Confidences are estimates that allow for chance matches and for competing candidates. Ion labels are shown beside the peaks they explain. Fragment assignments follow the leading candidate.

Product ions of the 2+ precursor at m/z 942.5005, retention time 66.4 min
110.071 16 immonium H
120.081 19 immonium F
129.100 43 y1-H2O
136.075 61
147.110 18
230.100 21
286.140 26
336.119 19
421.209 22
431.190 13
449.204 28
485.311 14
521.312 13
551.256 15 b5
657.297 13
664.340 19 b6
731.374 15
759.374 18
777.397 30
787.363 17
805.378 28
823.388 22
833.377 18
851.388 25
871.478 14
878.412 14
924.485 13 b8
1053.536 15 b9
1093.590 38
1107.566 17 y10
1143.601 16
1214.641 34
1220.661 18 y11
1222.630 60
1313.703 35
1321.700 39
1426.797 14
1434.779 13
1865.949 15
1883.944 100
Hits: {"DIANHLLFEVATEVANK": "90%"}
Chemical formula: C84H134N22O27
Theoretical neutral mass: 1882.9789 Da
Matched intensity: 18%
Measured neutral mass: 1882.986 Da

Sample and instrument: The digestion used trypsin.